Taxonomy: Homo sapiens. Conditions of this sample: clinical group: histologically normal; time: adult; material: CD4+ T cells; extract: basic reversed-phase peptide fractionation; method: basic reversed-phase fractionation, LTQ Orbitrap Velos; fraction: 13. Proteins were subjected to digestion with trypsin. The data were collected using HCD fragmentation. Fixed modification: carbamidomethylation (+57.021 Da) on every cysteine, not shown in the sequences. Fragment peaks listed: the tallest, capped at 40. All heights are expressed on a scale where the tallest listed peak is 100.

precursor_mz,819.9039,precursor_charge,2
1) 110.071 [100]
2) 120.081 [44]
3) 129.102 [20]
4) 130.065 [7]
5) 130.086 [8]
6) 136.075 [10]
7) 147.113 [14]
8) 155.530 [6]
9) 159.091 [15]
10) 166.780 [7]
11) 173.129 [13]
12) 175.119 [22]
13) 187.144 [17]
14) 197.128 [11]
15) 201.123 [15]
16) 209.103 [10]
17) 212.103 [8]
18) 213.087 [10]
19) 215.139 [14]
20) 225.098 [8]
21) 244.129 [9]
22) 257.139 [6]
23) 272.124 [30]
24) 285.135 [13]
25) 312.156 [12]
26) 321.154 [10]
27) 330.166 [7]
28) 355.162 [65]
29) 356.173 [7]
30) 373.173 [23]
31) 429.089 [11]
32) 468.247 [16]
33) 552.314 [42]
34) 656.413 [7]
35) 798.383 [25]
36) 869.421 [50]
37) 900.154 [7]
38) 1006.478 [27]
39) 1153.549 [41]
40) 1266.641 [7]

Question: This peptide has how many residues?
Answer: Its length is 13 residues.

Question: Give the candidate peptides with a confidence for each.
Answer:
1) (carb)-DITLFHAMDTLYR: secure, 99%

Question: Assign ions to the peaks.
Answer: 110.071 = H immonium; 120.081 = F immonium; 136.075 = Y immonium; 175.119 = y1; 187.144 = IT-CO internal; 197.128 = IT-H2O internal; 209.103 = HA internal; 215.139 = IT internal; 244.129 = a2; 257.139 = FH-CO internal; 272.124 = b2; 285.135 = FH internal; 312.156 = DTL-H2O internal; 321.154 = y2-NH3; 330.166 = DTL internal; 355.162 = b3-H2O; 356.173 = FHA internal; 373.173 = b3; 468.247 = b4-H2O; 552.314 = y4; 798.383 = y6; 869.421 = y7; 1006.478 = y8; 1153.549 = y9; 1266.641 = y10